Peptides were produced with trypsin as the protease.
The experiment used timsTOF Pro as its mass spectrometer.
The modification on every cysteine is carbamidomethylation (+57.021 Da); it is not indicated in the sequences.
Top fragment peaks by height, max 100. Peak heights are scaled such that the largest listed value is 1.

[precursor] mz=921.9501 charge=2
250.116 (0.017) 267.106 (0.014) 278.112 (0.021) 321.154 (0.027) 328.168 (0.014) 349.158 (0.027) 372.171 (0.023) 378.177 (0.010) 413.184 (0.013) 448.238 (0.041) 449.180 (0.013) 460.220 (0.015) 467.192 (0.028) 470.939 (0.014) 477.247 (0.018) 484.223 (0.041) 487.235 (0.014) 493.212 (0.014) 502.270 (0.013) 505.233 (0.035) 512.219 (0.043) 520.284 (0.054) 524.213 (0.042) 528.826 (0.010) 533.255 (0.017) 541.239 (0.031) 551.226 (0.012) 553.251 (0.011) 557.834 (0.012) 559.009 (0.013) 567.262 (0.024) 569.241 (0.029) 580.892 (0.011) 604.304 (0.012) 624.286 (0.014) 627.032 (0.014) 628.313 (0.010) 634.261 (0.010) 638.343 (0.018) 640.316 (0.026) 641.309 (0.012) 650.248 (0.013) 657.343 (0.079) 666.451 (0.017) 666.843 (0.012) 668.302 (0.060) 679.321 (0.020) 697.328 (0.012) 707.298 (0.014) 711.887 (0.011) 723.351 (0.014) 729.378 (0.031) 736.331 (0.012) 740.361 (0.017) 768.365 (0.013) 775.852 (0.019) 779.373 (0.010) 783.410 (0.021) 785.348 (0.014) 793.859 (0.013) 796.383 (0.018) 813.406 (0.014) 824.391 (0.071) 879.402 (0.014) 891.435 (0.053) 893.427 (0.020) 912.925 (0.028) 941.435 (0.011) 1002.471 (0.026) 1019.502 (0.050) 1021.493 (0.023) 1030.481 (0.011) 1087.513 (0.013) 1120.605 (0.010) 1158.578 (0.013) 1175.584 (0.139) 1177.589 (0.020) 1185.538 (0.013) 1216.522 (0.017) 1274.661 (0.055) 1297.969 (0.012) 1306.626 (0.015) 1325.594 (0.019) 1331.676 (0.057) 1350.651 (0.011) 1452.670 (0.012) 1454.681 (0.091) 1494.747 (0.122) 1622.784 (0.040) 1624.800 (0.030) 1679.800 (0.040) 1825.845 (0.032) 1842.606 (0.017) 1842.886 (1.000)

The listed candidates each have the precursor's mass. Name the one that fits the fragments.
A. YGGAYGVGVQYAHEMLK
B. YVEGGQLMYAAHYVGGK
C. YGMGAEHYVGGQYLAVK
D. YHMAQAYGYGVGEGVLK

The answer is A. Tally of matched b and y ions: 16 for A, 1 for B, 3 for C and 1 for D.

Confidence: firm, 99%
Peak labels: 250.116 a3; 278.112 b3; 484.223 a5; 502.270 y4-H2O; 512.219 b5; 520.284 y4; 541.239 a6; 551.226 b6-H2O; 569.241 b6; 640.316 y5-NH3; 657.343 y5; 668.302 b7; 824.391 b9; 891.435 y7; 912.925 precursor-H2O++; 1002.471 y8-NH3; 1019.502 y8; 1158.578 y10-NH3; 1175.584 y10; 1274.661 y11; 1331.676 y12; 1452.670 b14; 1494.747 y13; 1622.784 y15; 1679.800 y16; 1842.886 precursor